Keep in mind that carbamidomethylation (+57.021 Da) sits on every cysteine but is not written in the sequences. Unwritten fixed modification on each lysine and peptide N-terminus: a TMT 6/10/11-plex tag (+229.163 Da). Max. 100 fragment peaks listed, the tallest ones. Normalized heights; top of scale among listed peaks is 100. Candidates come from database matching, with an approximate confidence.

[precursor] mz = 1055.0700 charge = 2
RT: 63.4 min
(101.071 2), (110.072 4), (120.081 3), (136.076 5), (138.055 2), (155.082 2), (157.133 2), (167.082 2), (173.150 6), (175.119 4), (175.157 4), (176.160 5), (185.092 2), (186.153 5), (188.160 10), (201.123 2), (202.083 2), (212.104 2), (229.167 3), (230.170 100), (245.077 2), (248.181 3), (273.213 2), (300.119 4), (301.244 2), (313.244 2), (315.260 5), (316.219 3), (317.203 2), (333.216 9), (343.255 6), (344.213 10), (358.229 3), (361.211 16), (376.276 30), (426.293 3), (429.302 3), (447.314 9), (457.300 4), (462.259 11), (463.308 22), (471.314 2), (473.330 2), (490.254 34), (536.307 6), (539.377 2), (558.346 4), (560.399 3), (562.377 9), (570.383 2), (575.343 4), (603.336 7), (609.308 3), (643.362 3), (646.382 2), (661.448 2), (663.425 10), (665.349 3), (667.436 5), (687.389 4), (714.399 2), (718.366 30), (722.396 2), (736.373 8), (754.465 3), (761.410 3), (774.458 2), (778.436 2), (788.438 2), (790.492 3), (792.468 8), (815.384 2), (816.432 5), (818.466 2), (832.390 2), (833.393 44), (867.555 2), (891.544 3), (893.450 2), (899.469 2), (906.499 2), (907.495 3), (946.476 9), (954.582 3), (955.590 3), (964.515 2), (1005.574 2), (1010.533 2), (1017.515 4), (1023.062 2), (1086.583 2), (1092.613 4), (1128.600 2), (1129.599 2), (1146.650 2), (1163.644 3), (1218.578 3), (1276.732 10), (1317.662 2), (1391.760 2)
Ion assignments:
y1: 376.28
y2: 463.31
y3: 562.38
y4: 663.43
y5: 792.47
y6: 891.54
y7: 1005.57
y8: 1092.61
y9: 1163.64
y10: 1276.73
y11: 1391.76
b1: 361.21
b2: 490.25
b3: 603.34
b4: 718.37
b5: 833.39
b6: 946.48
b7: 1017.52
b10: 1317.66
y5-H2O: 774.46
b5-H2O: 815.38
a1: 333.22
a2: 462.26
a3: 575.34
TV internal: 201.12
SN internal: 202.08
cleaved tag: 230.17
Suggested sequence: MEIDDLASNVETVSK
Confidence: 0.99
Modified residues: only the fixed ones | Monoisotopic mass: 2108.1077 Da | Mass error: +8.4 ppm | Intensity explained: 62% | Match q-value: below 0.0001 | Taxon: Mus musculus
Probable co-eluting peptide: NLTEEM(ox)AGLDETIAK/2 at m/z 1055.07, with y2 447.31, b2 457.30, b3 558.35, y3 560.40, y4 661.45, b4 687.39, y5 790.49, b5 816.43

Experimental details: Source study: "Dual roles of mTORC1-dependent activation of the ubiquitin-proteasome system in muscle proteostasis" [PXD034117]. Source species: Mus musculus. The sample: material: skeletal muscle. The peptides come from proteins digested with trypsin. Mass spectrometer used: Q Exactive HF.